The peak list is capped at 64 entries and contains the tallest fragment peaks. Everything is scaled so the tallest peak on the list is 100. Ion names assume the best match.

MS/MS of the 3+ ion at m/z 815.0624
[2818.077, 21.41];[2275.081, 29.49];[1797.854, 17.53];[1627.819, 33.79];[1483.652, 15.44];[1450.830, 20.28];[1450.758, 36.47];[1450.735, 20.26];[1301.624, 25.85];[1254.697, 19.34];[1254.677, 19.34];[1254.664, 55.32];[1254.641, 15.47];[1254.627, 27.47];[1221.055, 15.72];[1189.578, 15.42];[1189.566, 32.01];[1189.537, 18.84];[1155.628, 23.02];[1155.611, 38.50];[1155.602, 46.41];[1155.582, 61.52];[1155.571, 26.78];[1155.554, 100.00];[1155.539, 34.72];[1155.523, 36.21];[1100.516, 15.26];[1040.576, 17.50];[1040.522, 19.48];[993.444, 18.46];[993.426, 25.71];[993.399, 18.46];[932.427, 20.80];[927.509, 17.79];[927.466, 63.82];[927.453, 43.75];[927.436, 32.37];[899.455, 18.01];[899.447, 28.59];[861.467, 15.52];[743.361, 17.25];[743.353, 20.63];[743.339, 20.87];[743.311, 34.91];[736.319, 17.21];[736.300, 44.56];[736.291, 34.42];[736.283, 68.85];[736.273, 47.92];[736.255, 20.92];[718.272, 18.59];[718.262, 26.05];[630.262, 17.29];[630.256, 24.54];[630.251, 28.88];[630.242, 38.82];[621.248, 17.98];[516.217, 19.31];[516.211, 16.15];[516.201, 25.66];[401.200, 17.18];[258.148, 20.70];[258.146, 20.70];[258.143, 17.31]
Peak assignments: y3 (258.146); b4 (516.201); b5 (630.251); b6 (743.339); a8 (899.455); b8 (927.453); y10 (993.426); b9 (1040.522); b10 (1155.571); y12 (1189.537); b11 (1254.627); b13 (1450.758)
Candidate: REDDNIAIIDVPVPSFSDSDPAA (prob. 90%)
Modifications: none
Elemental formula: C105H163N27O40
Error: +4.2 ppm
Matched intensity: 17%
Bonds covered: 9 of 22
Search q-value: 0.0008
Residues whose order the peaks leave open: R1-D4, A7-I8, P12-V13, P14-D20, P21-A23

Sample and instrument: Sample source (organism): Homo sapiens. No protease was added before measurement. Spectrometer: TripleTOF 5600.